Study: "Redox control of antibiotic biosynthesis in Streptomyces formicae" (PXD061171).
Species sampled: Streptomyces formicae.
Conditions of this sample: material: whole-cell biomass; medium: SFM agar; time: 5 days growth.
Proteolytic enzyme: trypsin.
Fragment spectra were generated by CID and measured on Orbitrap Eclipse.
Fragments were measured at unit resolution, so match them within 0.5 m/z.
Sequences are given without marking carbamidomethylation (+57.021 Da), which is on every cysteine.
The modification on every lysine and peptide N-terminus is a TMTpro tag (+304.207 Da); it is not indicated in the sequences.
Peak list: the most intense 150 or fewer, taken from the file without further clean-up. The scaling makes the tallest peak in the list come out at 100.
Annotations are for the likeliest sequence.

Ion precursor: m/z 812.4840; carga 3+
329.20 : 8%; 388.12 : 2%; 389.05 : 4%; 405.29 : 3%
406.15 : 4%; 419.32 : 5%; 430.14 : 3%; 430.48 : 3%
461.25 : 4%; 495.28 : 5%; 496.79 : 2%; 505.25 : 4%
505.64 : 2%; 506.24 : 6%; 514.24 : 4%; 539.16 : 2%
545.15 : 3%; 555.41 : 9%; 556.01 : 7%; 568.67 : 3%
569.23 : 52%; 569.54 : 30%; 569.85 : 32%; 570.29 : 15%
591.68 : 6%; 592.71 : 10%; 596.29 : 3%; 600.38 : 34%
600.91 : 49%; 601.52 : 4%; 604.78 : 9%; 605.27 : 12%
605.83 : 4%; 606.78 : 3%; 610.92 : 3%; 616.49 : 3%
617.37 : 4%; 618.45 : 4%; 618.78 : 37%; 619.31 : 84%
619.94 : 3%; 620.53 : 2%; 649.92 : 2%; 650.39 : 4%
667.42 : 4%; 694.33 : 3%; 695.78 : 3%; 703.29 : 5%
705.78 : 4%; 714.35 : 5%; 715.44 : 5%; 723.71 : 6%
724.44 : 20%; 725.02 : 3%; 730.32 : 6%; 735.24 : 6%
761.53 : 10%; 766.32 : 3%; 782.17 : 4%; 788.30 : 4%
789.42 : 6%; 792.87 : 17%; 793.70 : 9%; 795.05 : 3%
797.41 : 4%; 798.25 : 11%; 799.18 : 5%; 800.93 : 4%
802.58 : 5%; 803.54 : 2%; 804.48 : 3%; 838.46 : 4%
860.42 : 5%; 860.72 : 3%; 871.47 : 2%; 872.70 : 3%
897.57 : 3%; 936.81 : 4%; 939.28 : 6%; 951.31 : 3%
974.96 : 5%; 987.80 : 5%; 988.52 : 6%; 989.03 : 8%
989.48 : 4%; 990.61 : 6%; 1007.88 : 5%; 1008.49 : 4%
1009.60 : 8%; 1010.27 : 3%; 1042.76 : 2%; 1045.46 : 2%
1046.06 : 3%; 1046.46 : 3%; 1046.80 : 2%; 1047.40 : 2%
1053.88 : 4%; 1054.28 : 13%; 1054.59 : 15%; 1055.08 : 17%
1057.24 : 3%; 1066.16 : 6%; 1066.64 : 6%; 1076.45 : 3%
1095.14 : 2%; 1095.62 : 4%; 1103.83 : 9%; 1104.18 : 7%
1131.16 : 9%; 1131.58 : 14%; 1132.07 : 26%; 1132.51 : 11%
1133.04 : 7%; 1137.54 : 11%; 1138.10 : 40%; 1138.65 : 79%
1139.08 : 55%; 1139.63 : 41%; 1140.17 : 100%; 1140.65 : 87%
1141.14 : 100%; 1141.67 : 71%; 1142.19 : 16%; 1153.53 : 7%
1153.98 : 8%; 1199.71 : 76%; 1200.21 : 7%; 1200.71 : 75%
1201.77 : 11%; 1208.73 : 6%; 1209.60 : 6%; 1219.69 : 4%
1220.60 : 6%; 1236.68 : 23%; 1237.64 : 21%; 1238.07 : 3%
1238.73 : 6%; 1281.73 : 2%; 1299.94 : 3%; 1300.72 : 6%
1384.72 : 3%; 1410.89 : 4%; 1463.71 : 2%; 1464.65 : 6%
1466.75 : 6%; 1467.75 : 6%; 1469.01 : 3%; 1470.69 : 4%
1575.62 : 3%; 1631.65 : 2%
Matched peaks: y3 = 329.20, y4 = 761.53, y8 = 1199.71, y8^2 = 600.38, b1 = 461.25, b3 = 617.37, b7 = 1009.60, b8 = 1137.54, b8^2 = 569.23, b9 = 1236.68, b9^2 = 619.31, b14^2 = 1054.59, b16^2 = 1131.58, b9 isotope = 1237.64
Top hit: RVGGATYQVPIEVKPGR
Conf.: firm, 99%
Error: -0.2 ppm | Share of listed intensity explained: 20% | Cleavages seen: 8 of 16 | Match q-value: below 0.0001 | Protein: Small ribosomal subunit protein uS7 (rpsG, A0A291QDM7) | Protein positions: 79-95 | Organism: Streptomyces formicae | Order not shown by the fragments: V2-G3, G4-Y7, P10-V13, P15-G16